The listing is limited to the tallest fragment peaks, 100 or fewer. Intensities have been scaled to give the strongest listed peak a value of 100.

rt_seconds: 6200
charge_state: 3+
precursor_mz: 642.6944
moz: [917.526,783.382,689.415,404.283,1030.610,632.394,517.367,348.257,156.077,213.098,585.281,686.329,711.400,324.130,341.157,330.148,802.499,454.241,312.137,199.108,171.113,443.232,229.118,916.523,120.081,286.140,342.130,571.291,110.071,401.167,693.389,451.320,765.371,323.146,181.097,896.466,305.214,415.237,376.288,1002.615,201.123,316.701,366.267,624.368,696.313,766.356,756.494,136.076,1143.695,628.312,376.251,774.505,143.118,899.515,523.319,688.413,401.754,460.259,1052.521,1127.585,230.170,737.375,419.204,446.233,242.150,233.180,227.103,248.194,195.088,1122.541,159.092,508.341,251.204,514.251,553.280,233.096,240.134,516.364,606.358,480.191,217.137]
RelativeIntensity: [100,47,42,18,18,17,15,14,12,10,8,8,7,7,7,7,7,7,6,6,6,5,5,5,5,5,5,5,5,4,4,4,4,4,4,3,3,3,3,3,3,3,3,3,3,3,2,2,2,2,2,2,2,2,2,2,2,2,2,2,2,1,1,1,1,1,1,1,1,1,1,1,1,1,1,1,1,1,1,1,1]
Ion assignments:
- 156.08: y1 +H
- 213.10: y2 +G
- 341.16: y3 +Q
- 454.24: y4 +L
- 585.28: y5 +M
- 686.33: y6 +T
- 783.38: y7 +P
- 896.47: y8 +L
- 404.28: b1 +(+304.21)-V
- 517.37: b2 +I
- 632.39: b3 +D
- 689.42: b4 +G
- 802.50: b5 +L
- 917.53: b6 +D
- 1030.61: b7 +L
- 1143.70: b8 +L
- 195.09: y2-H2O
- 323.15: y3-H2O
- 324.13: y3-NH3
- 765.37: y7-H2O
- 766.36: y7-NH3
- 899.52: b6-H2O
- 376.29: a1
- 774.51: a5
- 1002.62: a7
- 143.12: internal-GL-CO
- 171.11: internal-GL
- 181.10: internal-PT-H2O
- 199.11: internal-PT
- 201.12: internal-ID-CO
- 229.12: internal-ID
- 233.10: internal-TM
- 242.15: internal-LQ
- 286.14: internal-IDG
- 312.14: internal-PTM-H2O
- 330.15: internal-PTM
- 401.17: internal-DGLD
- 443.23: internal-LPTM
- 571.29: internal-PTMLQ
- 628.31: internal-PTMLQG
- 110.07: imm H
- 305.21: cleaved tag
Rank 1: (+304.21)-VIDGLDLLPTMLQGH (0.99)
Molecular formula: C80[13C]7H145N19[15N]2O25S | Matched intensity: 81% | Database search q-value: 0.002 | Protein: N-acetylgalactosamine-6-sulfatase (Galns, Q32KJ6) | Location: 364-378 | Species: Rattus norvegicus | Stretches of unproven order: none

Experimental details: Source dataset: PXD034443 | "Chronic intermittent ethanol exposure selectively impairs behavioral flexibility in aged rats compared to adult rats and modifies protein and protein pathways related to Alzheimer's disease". The origin of the sample is Rattus norvegicus. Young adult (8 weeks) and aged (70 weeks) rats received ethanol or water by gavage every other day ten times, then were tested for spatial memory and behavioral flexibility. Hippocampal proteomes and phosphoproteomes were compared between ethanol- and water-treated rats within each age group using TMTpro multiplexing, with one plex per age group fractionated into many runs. Recorded for this sample: material: hippocampus; time: aged (70 weeks old at start); tmt mix: ethanol gavage and water gavage rats; fraction: 9. Proteins were digested with trypsin. Tandem mass spectra were obtained on Q Exactive HF.